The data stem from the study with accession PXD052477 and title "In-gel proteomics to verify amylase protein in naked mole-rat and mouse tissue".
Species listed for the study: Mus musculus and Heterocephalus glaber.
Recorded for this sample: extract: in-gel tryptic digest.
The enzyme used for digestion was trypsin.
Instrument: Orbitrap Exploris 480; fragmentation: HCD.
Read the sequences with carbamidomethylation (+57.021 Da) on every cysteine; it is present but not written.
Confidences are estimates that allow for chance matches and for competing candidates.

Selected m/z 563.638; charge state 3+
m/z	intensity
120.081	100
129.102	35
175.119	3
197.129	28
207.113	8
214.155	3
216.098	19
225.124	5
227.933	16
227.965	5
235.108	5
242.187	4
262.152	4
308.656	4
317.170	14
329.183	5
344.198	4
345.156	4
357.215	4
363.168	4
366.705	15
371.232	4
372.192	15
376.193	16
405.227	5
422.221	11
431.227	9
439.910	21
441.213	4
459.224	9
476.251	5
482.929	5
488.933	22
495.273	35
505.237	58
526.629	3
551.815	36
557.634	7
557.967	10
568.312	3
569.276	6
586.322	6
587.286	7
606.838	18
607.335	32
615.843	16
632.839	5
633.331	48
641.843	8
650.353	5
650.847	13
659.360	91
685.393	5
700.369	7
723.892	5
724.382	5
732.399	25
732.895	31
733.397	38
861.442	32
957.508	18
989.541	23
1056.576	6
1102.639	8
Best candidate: [-17.0265]-QLFSQIKEVKENSR
Confidence in the match: 0.99
Modified residues: cyclisation to pyroglutamate on the N-terminus
Chemical formula: C74H121N21O24
Monoisotopic mass: 1687.8893 Da
Matched intensity: 90%
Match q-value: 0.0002
Residues whose order the peaks leave open: none
Peak annotations:
| m/z | ion |
|---|---|
| 175.119 | y1 |
| 262.152 | y2 |
| 376.193 | y3 |
| 505.237 | y4 |
| 633.331 | y5 |
| 317.170 | y5 2+ |
| 732.399 | y6 |
| 366.705 | y6 2+ |
| 861.442 | y7 |
| 431.227 | y7 2+ |
| 989.541 | y8 |
| 495.273 | y8 2+ |
| 551.815 | y9 2+ |
| 615.843 | y10 2+ |
| 659.360 | y11 2+ |
| 439.910 | y11 3+ |
| 732.895 | y12 2+ |
| 488.933 | y12 3+ |
| 526.629 | y13 3+ |
| 225.124 | b2 |
| 372.192 | b3 |
| 459.224 | b4 |
| 587.286 | b5 |
| 700.369 | b6 |
| 957.508 | b8 |
| 1056.576 | b9 |
| 308.656 | y5-NH3 2+ |
| 422.221 | y7-H2O 2+ |
| 606.838 | y10-H2O 2+ |
| 607.335 | y10-NH3 2+ |
| 650.353 | y11-H2O 2+ |
| 650.847 | y11-NH3 2+ |
| 723.892 | y12-H2O 2+ |
| 724.382 | y12-NH3 2+ |
| 207.113 | b2-H2O |
| 441.213 | b4-H2O |
| 569.276 | b5-H2O |
| 197.129 | a2 |
| 344.198 | a3 |
| 557.634 | parent-H2O 3+ |
| 557.967 | parent-NH3 3+ |
| 216.098 | int(SQ) |
| 235.108 | int(FS) |
| 242.187 | int(IK) |
| 329.183 | int(SQI) |
| 345.156 | int(FSQ-H2O) |
| 357.215 | int(KEV) |
| 363.168 | int(FSQ) |
| 371.232 | int(IKE) |
| 476.251 | int(LFSQ) |
| 120.081 | F immonium |
| 733.397 | y12 2+ M+1 |